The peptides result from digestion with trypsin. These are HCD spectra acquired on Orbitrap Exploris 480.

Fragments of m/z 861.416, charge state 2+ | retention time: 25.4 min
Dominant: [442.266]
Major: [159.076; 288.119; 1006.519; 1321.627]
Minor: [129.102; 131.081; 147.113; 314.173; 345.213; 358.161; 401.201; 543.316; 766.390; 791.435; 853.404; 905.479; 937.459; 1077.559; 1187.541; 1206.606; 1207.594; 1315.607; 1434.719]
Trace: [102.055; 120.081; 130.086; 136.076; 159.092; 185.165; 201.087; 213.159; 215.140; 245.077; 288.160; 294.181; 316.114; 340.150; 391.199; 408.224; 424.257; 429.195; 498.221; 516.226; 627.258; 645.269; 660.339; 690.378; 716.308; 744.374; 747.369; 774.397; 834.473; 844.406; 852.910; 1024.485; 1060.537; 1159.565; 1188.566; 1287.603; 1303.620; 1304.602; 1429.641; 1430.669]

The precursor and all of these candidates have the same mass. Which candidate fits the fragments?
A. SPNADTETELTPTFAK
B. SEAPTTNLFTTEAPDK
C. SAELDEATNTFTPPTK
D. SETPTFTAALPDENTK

C

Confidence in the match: very strong
Ions assigned:
- 442.266: y4
- 288.119: b3
- 1006.519: y9
- 1321.627: y12
- 159.076: b2
- 1077.559: y10
- 131.081: a2
- 543.316: y5
- 1206.606: y11
- 905.479: y8
- 129.102: y1-18
- 345.213: y3
- 401.201: b4
- 791.435: y7
- 314.173: AEL internal
- 358.161: ELD internal
- 1434.719: y13
- 147.113: y1
- 424.257: y4-18
- 852.910: precursor-17^2
- 340.150: ELD-18 internal
- 102.055: immonium E
- 690.378: y6
- 774.397: y7-17
- 201.087: AE internal
- 516.226: b5
- 316.114: DEA internal
- 120.081: immonium F
- 1060.537: y10-17
- 1303.620: y12-18
- 498.221: b5-18
- 429.195: AELD internal
- 1304.602: y12-17
- 245.077: DE internal
- 716.308: b7
- 130.086: y1-17
- 627.258: b6-18
- 645.269: b6